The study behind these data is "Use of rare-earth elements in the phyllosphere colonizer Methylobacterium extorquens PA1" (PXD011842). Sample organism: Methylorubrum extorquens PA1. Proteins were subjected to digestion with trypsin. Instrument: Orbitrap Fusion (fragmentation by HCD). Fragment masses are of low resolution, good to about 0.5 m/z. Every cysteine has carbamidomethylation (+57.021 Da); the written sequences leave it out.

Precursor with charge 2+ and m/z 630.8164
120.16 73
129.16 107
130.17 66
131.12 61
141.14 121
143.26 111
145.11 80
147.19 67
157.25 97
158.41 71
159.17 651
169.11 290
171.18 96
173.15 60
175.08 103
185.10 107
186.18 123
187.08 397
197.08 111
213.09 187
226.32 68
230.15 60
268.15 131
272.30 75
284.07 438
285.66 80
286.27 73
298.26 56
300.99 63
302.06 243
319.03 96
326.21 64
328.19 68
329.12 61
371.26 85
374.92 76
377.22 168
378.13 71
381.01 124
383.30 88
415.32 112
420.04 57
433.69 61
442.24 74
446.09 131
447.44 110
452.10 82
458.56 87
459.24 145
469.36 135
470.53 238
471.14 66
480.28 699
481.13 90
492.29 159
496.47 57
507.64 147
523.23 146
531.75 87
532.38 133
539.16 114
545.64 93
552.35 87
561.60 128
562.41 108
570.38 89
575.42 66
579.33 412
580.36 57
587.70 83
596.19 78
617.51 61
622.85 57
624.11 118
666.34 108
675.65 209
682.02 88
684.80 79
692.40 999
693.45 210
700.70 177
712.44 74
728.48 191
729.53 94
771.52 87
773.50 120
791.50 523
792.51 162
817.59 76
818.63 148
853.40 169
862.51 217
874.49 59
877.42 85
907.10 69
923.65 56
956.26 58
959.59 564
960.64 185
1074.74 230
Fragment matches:
175.08	y1+
377.22	y3+
492.29	y4+
579.33	y5+
692.40	y6+
791.50	y7+
862.51	y8+
959.59	y9+
480.28	y9++
187.08	b2+
302.06	b3+
157.25	y1-H2O+
773.50	y7-H2O+
169.11	b2-H2O+
284.07	b3-H2O+
159.17	a2+
371.26	a4+
442.24	a5+
580.36	y5+ iso1
693.45	y6+ iso1
792.51	y7+ iso1
960.64	y9+ iso1
Proposed peptide: SVDPAVLSDMAR - 0.99
Chemical formula: C52H89N15O19S; Precursor mass error: +0.2 ppm; Matched intensity: 47%; Cleavages seen: 9 of 11; Source protein: Flagellar biosynthesis protein FliO (KEC54_14715, A0AAX3W8U3); Protein positions: 266-277; Organism: Methylorubrum extorquens; Residues the ladder does not order: S1-V2, M10-A11